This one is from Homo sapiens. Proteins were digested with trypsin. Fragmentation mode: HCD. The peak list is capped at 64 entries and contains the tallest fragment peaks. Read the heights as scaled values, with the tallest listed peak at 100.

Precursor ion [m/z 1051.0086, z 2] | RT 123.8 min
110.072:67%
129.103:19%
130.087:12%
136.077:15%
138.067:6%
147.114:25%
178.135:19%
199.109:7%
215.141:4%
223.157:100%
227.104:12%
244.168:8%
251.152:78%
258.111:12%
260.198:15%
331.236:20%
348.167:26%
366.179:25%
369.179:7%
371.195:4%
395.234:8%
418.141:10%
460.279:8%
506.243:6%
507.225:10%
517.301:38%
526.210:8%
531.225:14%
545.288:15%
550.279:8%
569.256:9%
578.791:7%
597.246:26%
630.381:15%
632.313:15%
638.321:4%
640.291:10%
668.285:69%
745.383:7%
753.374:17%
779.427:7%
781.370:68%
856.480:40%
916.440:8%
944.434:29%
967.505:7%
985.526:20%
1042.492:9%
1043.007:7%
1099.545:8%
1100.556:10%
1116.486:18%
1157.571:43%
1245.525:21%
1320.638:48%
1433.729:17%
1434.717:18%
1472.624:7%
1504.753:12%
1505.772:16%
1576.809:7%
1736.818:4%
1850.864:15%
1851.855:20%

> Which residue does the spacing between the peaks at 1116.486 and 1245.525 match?
Here the gap is 129.039, a match for glutamate (E) with its residue mass of 129.043.

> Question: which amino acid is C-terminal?
Residue: lysine (K).

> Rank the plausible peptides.
HIDC(cam)AAIYGN(deam)EPEIGEALK
Assignment confidence: high

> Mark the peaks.
y1+ (147.114), y2+ (260.198), y3+ (331.236), y4+ (460.279), y5+ (517.301), y6+ (630.381), y8+ (856.480), y9+ (985.526), y10+ (1100.556), y11+ (1157.571), y12+ (1320.638), y13+ (1433.729), y14+ (1504.753), y17+ (1850.864), b2+ (251.152), b3+ (366.179), b4+ (526.210), b5+ (597.246), b6+ (668.285), b7+ (781.370), b8+ (944.434), b10+ (1116.486), b11+ (1245.525), y1-H2O+ (129.103), y1-NH3+ (130.087), b3-H2O+ (348.167), a2+ (223.157), a5+ (569.256), a6+ (640.291), a7+ (753.374), a8+ (916.440), precursor-NH3++ (1042.492), internal-EP-CO (199.109), internal-EP (227.104), internal-GEA (258.111), internal-IGEA (371.195), internal-DC(cam)AA (418.141), immonium H (110.072), immonium Y (136.077), y17+ isotope (1851.855)

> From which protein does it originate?
Aldo-keto reductase family 1 member A1 (AKR1A1, P14550), residues 43 to 61.